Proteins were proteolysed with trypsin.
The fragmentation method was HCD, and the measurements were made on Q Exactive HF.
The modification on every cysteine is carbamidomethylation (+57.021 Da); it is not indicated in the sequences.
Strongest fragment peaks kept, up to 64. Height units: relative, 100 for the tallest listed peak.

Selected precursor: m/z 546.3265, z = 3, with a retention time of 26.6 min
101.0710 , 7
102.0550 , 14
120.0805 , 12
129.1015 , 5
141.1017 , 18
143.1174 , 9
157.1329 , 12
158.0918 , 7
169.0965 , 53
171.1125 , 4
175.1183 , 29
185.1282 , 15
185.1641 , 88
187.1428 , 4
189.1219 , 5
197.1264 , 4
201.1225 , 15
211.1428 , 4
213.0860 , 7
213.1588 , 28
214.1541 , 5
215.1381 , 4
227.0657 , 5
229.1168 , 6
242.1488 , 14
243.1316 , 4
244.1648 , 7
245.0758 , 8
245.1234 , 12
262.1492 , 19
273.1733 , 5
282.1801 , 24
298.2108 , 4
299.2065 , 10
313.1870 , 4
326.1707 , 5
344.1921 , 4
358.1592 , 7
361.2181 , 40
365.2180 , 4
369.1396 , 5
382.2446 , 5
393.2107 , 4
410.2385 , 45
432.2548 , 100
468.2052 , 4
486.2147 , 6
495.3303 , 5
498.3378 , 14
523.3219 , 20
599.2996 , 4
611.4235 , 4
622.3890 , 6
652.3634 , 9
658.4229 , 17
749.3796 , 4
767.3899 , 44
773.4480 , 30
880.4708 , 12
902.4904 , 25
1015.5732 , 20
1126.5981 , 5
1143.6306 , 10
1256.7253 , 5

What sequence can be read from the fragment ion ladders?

The 3+ precursor at m/z 546.3265 corresponds to a neutral mass of 1635.958 Da.

Start at 19.018 (water plus a proton) and follow the y series from the C-terminus:
y1 175.1183: +156.1005 = R
y2 262.1492: +87.0309 = S
y3 361.2181: +99.0689 = V
y4 432.2548: +71.0367 = A
y6 658.4229: +226.1681 = tentatively L/I + L/I
y7 773.4480: +115.0251 = D
y8 902.4904: +129.0424 = E
y9 1015.5732: +113.0828 = L/I
y10 1143.6306: +128.0574 = Q
y11 1256.7253: +113.0947 = L/I
Step from the final y ion to the whole peptide (MH+): 380.24 = a gap (residues unknown)

b ladder from the N-terminus, baseline proton = 1.007:
b2 213.1588: +212.1515 = possibly L/I + V (order not shown)
b ion 622.3890: +409.2302 = a gap (residues unknown)

Between the cleavages of b 213.1588 and y 1256.7253, by the precursor mass: 168.09 = possibly A + P (order not shown)

That gives <gap 212.1515><gap 168.09>LQLED<gap 226.1681>AVSR; these steps do not settle the rest. Any L could be I.

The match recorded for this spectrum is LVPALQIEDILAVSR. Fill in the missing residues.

LV accounts for the 212.1515 gap (calc. 212.152).
PA accounts for the 168.09 gap (calc. 168.090).
IL accounts for the 226.1681 gap (calc. 226.168).
The whole peptide comes to 1635.956 Da, against 1635.958 measured.

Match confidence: 99%
Peak identities:
- 101.0710: immonium Q
- 102.0550: immonium E
- 141.1017: internal PA-CO
- 143.1174: internal AV-CO
- 157.1329: internal AL-CO
- 158.0918: y1-NH3
- 169.0965: internal PA
- 171.1125: internal AV
- 175.1183: y1
- 185.1282: internal AL
- 185.1641: a2
- 197.1264: internal VP
- 201.1225: internal DI-CO
- 213.1588: b2
- 214.1541: internal LQ-CO
- 215.1381: internal IE-CO
- 227.0657: internal ED-H2O
- 229.1168: internal DI
- 242.1488: internal LQ
- 243.1316: internal IE
- 245.0758: internal ED
- 245.1234: y2-NH3
- 262.1492: y2
- 273.1733: y5++
- 282.1801: internal PAL
- 298.2108: internal ILA
- 313.1870: internal ALQ
- 344.1921: y3-NH3
- 358.1592: internal IED
- 361.2181: y3
- 410.2385: internal PALQ
- 432.2548: y4
- 486.2147: internal QIED
- 523.3219: internal PALQI
- 622.3890: b6
- 652.3634: internal PALQIE
- 658.4229: y6
- 773.4480: y7
- 902.4904: y8
- 1015.5732: y9
- 1126.5981: y10-NH3
- 1143.6306: y10
- 1256.7253: y11